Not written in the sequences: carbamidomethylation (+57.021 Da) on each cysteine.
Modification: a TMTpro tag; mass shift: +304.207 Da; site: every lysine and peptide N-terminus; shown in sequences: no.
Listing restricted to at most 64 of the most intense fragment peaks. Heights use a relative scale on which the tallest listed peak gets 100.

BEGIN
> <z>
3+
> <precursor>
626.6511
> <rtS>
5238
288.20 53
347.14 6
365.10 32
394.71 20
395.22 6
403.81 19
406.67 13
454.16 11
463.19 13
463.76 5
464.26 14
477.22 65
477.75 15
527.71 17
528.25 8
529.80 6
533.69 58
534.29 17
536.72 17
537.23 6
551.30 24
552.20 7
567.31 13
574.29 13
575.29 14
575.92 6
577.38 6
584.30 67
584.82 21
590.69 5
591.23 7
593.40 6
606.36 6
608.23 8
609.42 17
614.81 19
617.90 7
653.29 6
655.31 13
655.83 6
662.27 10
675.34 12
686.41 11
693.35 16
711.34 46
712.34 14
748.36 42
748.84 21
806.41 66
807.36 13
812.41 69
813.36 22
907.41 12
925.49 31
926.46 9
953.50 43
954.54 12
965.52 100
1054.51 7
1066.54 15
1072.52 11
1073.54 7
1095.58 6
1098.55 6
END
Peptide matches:
- DGESLFLTCSVW[+3.9949]R (85%)
PTMs: oxidation to kynurenine on W12 | Elemental formula: C76[13C]7H129N19[15N]2O26S | Calculated mass: 1876.9314 Da | Share of listed intensity explained: 58% | Residues whose order the peaks leave open: D1-E3, W12-R13
Fragment ions:
365.10 → y2
406.67 → y6²⁺
463.19 → y7²⁺
464.26 → y3
477.75 → b6²⁺
533.69 → b7²⁺
536.72 → y8²⁺
551.30 → y4
552.20 → y4 M+1
575.29 → b8-H2O²⁺
584.30 → b8²⁺
593.40 → y9²⁺
606.36 → b3
655.31 → b9-H2O²⁺
675.34 → b4-H2O
693.35 → b4
711.34 → y5
712.34 → y5 M+1
748.36 → b11-H2O²⁺
806.41 → b5
807.36 → b5 M+1
812.41 → y6
813.36 → y6 M+1
907.41 → y7-H2O
925.49 → y7
926.46 → y7 M+1
953.50 → b6
954.54 → b6 M+1
1054.51 → y8-H2O
1066.54 → b7
1072.52 → y8
1073.54 → y8 M+1

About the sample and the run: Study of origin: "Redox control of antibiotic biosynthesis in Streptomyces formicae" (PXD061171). Biological source: Streptomyces formicae. The digest was prepared with trypsin. The peptide ions were fragmented by CID; the mass spectrometer was Orbitrap Eclipse. Fragment tolerance: 0.5 m/z.